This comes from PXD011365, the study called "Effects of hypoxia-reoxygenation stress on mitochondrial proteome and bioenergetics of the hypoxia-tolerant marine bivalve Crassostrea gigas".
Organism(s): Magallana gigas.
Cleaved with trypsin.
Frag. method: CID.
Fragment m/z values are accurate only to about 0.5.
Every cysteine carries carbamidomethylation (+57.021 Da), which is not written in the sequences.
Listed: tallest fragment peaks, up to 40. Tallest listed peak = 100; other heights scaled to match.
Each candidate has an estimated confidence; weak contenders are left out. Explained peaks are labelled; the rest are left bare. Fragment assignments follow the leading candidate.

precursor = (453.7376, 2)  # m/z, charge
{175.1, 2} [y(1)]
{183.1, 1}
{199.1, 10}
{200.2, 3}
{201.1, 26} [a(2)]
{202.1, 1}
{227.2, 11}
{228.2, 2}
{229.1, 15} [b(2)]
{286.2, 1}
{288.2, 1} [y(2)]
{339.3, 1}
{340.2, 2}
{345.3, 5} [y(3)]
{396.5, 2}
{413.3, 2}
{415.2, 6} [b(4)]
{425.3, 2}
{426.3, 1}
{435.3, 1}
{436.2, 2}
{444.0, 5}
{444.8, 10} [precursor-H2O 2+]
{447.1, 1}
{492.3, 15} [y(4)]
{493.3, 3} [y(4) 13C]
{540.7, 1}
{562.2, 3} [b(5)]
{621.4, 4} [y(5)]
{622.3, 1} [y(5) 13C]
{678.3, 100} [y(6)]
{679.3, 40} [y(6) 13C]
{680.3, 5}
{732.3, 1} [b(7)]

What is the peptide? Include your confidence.
1) DIGEFGIR (prob. 99%)

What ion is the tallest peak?
Ion y(6) is the peak at m/z 678.3: the last 6 residues (GEFGIR), charge 1+.

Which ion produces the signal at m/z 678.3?
The peak at m/z 678.3 is y(6): the last 6 residues (GEFGIR), charge 1+.